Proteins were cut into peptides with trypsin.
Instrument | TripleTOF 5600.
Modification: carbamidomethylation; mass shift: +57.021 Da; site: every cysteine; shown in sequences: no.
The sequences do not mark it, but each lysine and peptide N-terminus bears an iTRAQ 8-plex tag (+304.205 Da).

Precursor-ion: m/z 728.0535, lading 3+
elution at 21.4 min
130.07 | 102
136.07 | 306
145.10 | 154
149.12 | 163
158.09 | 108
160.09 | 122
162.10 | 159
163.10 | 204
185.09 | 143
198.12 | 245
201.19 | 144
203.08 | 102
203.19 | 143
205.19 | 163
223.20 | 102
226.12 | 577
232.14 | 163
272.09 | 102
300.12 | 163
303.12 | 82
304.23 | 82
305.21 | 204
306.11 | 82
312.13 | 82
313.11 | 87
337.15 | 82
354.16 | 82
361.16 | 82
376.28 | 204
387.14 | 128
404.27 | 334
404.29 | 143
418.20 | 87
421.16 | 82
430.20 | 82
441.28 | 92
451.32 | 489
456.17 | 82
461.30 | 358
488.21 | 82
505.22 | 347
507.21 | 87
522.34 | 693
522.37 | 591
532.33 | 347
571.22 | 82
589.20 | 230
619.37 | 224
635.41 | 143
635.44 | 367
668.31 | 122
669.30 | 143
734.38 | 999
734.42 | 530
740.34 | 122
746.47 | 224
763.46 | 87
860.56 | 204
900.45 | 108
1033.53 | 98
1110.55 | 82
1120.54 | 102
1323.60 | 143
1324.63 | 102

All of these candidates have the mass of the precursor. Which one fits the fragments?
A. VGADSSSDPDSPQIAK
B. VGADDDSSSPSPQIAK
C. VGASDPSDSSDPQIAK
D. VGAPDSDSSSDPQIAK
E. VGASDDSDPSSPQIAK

C
A count of matched b and y ions gives 7 for A, 5 for B, 9 for C, 7 for D and 7 for E.

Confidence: 99%
Peak annotations: {"SDP internal": 300.12, "tag ion": 305.21, "a1": 376.28, "y1": 451.32, "b2": 461.30, "b3": 532.33, "b4": 619.37, "y3": 635.44, "b5": 734.38, "y4-NH3": 746.47, "y5": 860.56, "b8": 1033.53, "b9": 1120.54}